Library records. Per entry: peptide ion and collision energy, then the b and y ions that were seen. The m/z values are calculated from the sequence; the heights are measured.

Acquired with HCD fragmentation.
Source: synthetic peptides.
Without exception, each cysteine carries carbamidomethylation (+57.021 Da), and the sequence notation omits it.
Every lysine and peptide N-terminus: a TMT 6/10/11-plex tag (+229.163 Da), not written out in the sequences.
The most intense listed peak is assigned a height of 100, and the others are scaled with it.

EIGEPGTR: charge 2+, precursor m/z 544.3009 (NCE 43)
(175.119,40) y1; (276.167,3) y2; (333.188,2) y3; (359.213,51) b1; (430.241,100) y4
(472.297,16) b2; (529.318,30) b3; (559.283,1) y5; (616.305,8) y6; (658.361,46) b4
(729.389,13) y7; (755.414,2) b5; (812.435,6) b6

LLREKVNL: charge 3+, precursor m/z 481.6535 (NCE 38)
(132.102,19) y1; (246.145,29) y2; (306.723,42) b3^2; (343.254,100) b1; (345.213,3) y3
(371.245,16) b4^2; (456.338,74) b2; (494.311,19) y6^2; (549.874,10) b5^2; (550.853,61) y7^2
(599.408,16) b6^2; (656.429,3) b7^2; (702.471,16) y4; (741.482,19) b4; (831.514,19) y5

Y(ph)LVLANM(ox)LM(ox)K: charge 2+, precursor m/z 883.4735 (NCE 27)
(376.276,57) y1; (473.200,42) b1; (523.311,25) y2; (586.284,37) b2; (636.395,19) y3
(685.352,100) b3; (783.431,13) y4; (798.436,92) b4; (869.474,62) b5; (897.474,40) y5
(968.511,41) y6; (983.516,25) b6; (1081.595,39) y7; (1130.552,12) b7; (1180.663,15) y8
(1243.636,8) b8; (1293.747,11) y9; (1390.671,9) b9

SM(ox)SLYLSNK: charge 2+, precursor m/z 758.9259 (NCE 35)
(317.202,62) b1; (376.276,64) y1; (464.238,11) b2; (490.319,50) y2; (551.270,15) b3
(577.351,100) y3; (664.354,18) b4; (690.435,61) y4; (827.417,17) b5; (853.498,45) y5
(940.501,8) b6; (966.582,25) y6; (1027.533,3) b7; (1053.614,18) y7

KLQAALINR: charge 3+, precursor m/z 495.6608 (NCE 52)
(175.119,63) y1; (289.162,10) y2; (294.218,23) b1^2; (350.760,25) b2^2; (402.246,7) y3
(414.789,100) b3^2; (450.308,32) b4^2; (485.826,9) b5^2; (515.330,4) y4; (586.367,5) y5
(587.428,6) b1; (657.404,5) y6; (700.512,3) b2; (828.571,4) b3; (898.547,2) y8
(899.608,2) b4

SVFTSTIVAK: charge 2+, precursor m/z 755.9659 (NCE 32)
(317.202,77) b1; (376.276,97) y1; (416.271,88) b2; (447.313,100) y2; (546.381,79) y3
(563.339,69) b3; (659.465,39) y4; (664.387,56) b4; (751.419,30) b5; (760.513,32) y5
(847.545,55) y6; (852.466,65) b6; (948.593,62) y7; (965.551,75) b7; (1064.619,75) b8
(1095.661,84) y8; (1135.656,36) b9; (1194.729,27) y9

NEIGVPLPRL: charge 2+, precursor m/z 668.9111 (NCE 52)
(132.102,1) y1; (288.203,2) y2; (344.213,48) b1; (385.256,16) y3; (473.256,85) b2
(498.340,1) y4; (586.340,25) b3; (595.393,7) y5; (643.361,100) b4; (694.461,1) y6
(742.430,20) b5; (751.482,7) y7; (864.567,2) y8

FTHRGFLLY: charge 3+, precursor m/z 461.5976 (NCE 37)
(182.081,46) y1; (295.165,3) y2; (377.239,7) b1; (386.227,13) b4^2; (414.738,19) b5^2
(478.286,6) b2; (488.272,100) b6^2; (544.814,65) b7^2; (601.356,6) b8^2; (615.345,8) b3
(828.468,2) b5; (905.499,8) y7; (975.536,8) b6; (1088.620,5) b7